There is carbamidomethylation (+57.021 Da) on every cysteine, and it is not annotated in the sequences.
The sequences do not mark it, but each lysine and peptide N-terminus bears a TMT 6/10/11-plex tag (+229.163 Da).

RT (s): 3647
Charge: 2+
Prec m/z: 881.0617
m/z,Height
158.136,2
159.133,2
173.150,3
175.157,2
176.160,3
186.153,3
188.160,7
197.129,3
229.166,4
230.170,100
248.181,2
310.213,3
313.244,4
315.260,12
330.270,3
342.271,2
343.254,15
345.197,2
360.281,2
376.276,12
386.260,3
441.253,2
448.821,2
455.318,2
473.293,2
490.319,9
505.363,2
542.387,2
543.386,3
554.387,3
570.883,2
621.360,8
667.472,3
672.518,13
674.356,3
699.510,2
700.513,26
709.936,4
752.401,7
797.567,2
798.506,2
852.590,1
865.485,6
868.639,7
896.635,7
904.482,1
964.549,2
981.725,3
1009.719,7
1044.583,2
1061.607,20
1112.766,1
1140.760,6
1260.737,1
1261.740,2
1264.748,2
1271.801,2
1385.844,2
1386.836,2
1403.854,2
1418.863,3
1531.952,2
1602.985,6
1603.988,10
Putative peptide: IKPVLMMNK (0.99)
Modifications: only the fixed ones; Formula: C72[13C]12H148N15[15N]3O17S2; Theoretical neutral mass: 1760.1025 Da; Matched intensity: 79%; Backbone bonds with an ion: 8 of 8; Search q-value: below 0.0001; Protein match: Elongation factor 2 (Eef2, P58252); Precursor neutral mass: 1760.109 Da; Order not shown by the fragments: none
Annotated peaks: 197.129 is internal PV | 230.170 is tag ion | 310.213 is internal PVL | 315.260 is a1 | 343.254 is b1 | 376.276 is y1 | 441.253 is internal PVLM | 448.821 is b4++ | 455.318 is internal KP | 473.293 is y2-NH3 | 490.319 is y2 | 505.363 is b5++ | 554.387 is internal KPV | 570.883 is b6++ | 621.360 is y3 | 667.472 is internal KPVL | 672.518 is a2 | 700.513 is b2 | 709.936 is y8++ | 752.401 is y4 | 797.567 is b3 | 865.485 is y5 | 868.639 is a4 | 896.635 is b4 | 964.549 is y6 | 981.725 is a5 | 1009.719 is b5 | 1044.583 is y7-NH3 | 1061.607 is y7 | 1112.766 is a6 | 1140.760 is b6 | 1271.801 is b7 | 1385.844 is b8 | 1386.836 is b8 isotope | 1418.863 is y8

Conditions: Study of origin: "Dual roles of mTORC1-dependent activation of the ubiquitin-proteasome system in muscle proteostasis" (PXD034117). The sample is from Mus musculus. Proteins were subjected to digestion with trypsin. Acquired on Q Exactive HF.